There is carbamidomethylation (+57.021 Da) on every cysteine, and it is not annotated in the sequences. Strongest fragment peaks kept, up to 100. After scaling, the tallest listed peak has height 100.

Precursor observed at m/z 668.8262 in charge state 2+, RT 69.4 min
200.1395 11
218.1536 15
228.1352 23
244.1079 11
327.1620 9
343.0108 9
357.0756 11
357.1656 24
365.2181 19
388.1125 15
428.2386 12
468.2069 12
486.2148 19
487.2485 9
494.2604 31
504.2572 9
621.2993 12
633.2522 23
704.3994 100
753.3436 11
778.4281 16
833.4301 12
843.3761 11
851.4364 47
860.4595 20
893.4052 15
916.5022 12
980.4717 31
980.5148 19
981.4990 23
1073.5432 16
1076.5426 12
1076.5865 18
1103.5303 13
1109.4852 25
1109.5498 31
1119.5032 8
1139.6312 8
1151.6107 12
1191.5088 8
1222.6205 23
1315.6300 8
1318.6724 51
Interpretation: GGIEEM[Oxidation]PIEFAK - 99%
Modified residues: oxidation on M6
Intensity explained: 47%
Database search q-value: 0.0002
Protein's organism: Fasciola hepatica
Order taken from the database: P7-I8, A11-K12
Marked peaks: 200.14 is a3, 218.15 is y2, 228.14 is b3, 365.22 is y3, 468.21 is b5-H2O, 486.21 is b5, 494.26 is y4, 633.25 is b6, 704.40 is y6, 833.43 is y7-H2O, 843.38 is b8, 851.44 is y7, 980.47 is y8, 1119.50 is b10, 1222.62 is y10

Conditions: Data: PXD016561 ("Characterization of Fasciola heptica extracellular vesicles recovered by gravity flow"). Species of origin: Fasciola hepatica. Sample conditions: material: extracellular vesicles from excretory-secretory products; time: adult stage, 5 h culture; extract: gravity flow dialysis isolation. Proteins were cut into peptides with trypsin.